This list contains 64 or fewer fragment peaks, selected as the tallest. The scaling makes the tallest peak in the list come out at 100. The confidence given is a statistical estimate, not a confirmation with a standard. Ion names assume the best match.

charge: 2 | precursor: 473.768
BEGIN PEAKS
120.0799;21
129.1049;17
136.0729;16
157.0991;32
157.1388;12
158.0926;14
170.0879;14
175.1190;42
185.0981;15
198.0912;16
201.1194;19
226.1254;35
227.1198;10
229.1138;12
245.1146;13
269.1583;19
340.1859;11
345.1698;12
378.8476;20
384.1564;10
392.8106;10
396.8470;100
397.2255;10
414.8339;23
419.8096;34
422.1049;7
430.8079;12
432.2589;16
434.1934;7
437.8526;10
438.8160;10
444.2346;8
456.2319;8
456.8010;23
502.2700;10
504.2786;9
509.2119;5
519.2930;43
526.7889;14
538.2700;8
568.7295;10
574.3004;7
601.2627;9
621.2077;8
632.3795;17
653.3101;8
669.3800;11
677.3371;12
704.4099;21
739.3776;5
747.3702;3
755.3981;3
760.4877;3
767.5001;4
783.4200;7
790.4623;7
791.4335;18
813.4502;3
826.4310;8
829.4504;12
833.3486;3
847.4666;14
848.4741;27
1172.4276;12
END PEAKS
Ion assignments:
175.1190 → y1 +R
432.2589 → y4 +GSL
519.2930 → y5 +S
632.3795 → y6 +L
790.4623 → y8 +SA
847.4666 → y9 +G
157.0991 → b2 +VG
158.0926 → y1-NH3
502.2700 → y5-NH3
829.4504 → y9-H2O
129.1049 → a2
Peptide call: VGSALSGSLR, probability 0.99
Modifications: none | Molecular formula: C39H71N13O14 | Cleavages seen: 6 of 9 | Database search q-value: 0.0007 | Source protein: Distinct helicase family with a unique C-terminal domain including a metal-binding cysteine cluster (Cgl0737, Q8NSD9) | Location: 859-868 | Taxon: Corynebacterium glutamicum | Precursor neutral mass: 945.521 Da

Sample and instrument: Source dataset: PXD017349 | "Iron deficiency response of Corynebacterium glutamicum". Taxonomy: Corynebacterium glutamicum ATCC 13032. Conditions of this sample: strain: ATCC 13032; genotype: wild type; material: cells; medium: glucose minimal medium; time: late exponential phase; treatment: regular iron; dose: 36 µM iron. Digestion was done with trypsin. The peptides were measured on TripleTOF 6600.